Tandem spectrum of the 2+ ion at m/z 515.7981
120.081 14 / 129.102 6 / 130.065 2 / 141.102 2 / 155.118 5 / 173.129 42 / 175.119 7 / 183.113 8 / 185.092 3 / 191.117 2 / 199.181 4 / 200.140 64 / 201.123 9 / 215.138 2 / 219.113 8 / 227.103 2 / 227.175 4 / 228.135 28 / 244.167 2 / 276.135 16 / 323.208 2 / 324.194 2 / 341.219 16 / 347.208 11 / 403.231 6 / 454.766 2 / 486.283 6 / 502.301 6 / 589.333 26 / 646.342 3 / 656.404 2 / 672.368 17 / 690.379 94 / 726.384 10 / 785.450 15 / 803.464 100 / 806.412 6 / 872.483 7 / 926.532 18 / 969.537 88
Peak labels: 175.119 (y1), 403.231 (y3), 502.301 (y4), 589.333 (y5), 690.379 (y6), 803.464 (y7), 228.135 (b2), 341.219 (b3), 672.368 (y6-H2O), 785.450 (y7-H2O), 323.208 (b3-H2O), 324.194 (b3-NH3), 200.140 (a2), 199.181 (int LL-CO), 215.138 (int LT), 227.175 (int LL)
Best candidate: NLLTSVVER (confidence 99%)
Monoisotopic mass: 1029.5819 Da; Bond coverage: 6 of 8; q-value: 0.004; Order not fixed by the main ion series: N1-L2, V7-E8

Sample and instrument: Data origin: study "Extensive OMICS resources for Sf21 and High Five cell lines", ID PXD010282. Organisms in this study: Spodoptera frugiperda and Trichoplusia ni. The sample: strain: High Five; material: cells; extract: tryptic peptides, high pH reversed-phase prefractionated; method: MaxQuant Andromeda peak list, HCD FTMS. Enzyme used for proteolysis: trypsin. These are deconvoluted peaks, so an ion of higher charge, the precursor included, can appear at its 1+ m/z.